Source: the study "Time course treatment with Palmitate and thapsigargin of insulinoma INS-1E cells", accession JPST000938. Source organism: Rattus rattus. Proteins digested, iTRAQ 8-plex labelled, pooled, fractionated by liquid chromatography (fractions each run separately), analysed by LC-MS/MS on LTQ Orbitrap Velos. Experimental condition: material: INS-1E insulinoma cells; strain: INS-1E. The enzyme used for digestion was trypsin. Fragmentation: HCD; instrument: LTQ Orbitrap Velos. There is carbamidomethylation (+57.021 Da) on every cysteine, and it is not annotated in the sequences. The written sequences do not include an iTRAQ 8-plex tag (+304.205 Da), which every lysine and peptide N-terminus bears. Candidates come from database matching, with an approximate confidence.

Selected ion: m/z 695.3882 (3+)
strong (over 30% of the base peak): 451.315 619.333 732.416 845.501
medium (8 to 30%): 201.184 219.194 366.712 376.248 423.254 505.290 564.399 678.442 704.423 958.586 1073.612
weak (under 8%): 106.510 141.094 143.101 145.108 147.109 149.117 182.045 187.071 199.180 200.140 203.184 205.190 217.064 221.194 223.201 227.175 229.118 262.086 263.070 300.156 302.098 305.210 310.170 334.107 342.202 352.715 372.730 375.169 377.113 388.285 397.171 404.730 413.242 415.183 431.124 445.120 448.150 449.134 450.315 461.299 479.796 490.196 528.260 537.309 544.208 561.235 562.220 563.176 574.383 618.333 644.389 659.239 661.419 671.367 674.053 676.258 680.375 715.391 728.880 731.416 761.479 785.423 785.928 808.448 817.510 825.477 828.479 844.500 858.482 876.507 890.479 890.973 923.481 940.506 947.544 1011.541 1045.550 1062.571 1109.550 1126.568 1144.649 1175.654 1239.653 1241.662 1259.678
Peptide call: AENLLLDADM[Oxidation]NIK (confident, 99%)
Modified residues: oxidation on M10
Molecular formula: C76[13C]14H154N22[15N]2O29S
Mass error: -0.8 ppm
Bond coverage: 12 of 12
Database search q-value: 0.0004
Precursor neutral mass: 2083.143 Da
Order not shown by the fragments: none
Fragment matches: 187.07 (DA internal) | 199.18 (LL-CO internal) | 227.18 (LL internal) | 229.12 (LD internal) | 262.09 (M[Oxidation]N internal) | 263.07 (DM[Oxidation] internal) | 300.16 (LDA internal) | 302.10 (DAD internal) | 305.21 (intact tag) | 334.11 (ADM[Oxidation] internal) | 342.20 (LLD internal) | 375.17 (M[Oxidation]NI internal) | 376.25 (b1) | 377.11 (DM[Oxidation]N internal) | 404.73 (y4-NH3++) | 413.24 (y4++) | 415.18 (LDAD internal) | 448.15 (ADM[Oxidation]N internal) | 449.13 (DADM[Oxidation] internal) | 451.32 (y1) | 490.20 (DM[Oxidation]NI internal) | 505.29 (b2) | 564.40 (y2) | 619.33 (b3) | 661.42 (y3-NH3) | 674.05 (prec-CH4SO+++) | 678.44 (y3) | 704.42 (a4) | 715.39 (b4-NH3) | 732.42 (b4) | 761.48 (y4-CH4SO) | 808.45 (y4-NH3) | 817.51 (a5) | 825.48 (y4) | 828.48 (b5-NH3) | 845.50 (b5) | 876.51 (y5-CH4SO) | 923.48 (y5-NH3) | 940.51 (y5) | 947.54 (y6-CH4SO) | 958.59 (b6) | 1011.54 (y6) | 1062.57 (y7-CH4SO) | 1073.61 (b7) | 1109.55 (y7-NH3) | 1126.57 (y7) | 1144.65 (b8) | 1175.65 (y8-CH4SO) | 1239.65 (y8) | 1241.66 (b9-H2O) | 1259.68 (b9)